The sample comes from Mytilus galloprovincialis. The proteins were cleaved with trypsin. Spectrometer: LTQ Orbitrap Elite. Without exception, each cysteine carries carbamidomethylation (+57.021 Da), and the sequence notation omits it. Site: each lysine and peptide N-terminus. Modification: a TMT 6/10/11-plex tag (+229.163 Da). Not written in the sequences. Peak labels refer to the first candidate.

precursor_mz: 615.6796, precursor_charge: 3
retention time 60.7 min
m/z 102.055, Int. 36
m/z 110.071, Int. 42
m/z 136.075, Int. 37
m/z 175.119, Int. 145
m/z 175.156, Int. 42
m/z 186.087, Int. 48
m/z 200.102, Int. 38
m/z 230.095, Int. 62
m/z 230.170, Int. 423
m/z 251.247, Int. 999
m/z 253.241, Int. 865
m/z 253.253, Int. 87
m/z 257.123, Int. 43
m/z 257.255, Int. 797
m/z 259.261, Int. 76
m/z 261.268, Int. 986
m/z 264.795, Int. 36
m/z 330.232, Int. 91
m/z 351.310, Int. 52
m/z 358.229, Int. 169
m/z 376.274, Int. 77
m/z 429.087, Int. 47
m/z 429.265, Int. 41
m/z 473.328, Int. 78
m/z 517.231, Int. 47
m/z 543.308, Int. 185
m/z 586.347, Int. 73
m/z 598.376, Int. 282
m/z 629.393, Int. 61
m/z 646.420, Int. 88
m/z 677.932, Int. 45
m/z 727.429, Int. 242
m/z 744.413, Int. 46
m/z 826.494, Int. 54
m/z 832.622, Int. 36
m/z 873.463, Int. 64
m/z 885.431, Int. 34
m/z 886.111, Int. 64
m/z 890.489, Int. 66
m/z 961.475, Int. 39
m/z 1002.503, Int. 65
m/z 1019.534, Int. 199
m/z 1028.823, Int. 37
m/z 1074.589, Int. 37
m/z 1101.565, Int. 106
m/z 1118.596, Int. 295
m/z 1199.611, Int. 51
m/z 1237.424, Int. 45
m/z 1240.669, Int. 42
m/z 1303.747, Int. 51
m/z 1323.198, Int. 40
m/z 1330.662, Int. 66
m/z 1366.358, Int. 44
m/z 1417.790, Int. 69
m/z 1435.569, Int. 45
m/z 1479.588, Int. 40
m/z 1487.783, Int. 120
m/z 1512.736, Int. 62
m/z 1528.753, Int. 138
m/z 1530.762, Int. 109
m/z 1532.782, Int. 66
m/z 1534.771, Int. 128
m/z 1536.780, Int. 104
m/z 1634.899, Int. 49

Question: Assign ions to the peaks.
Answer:
175.12  y1
646.42  y3
890.49  y5
1019.53  y6
1118.60  y7
358.23  b1
429.27  b2
543.31  b3
727.43  b5
826.49  b6
1199.61  b9
629.39  y3-NH3
873.46  y5-NH3
1002.50  y6-NH3
1101.57  y7-NH3
330.23  a1
257.12  internal-ANA
102.06  imm(E)
230.17  cleaved tag

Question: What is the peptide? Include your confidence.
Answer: QANAIVEEDNKR
Probability: 0.99
Also possible: nothing close

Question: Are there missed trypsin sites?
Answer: Yes, 1: after K11.

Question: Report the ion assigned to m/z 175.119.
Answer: What appears at m/z 175.119 is y1, namely the last residue (R), charge 1+.

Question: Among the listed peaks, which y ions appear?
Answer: y1, y3, y5, y6 and y7.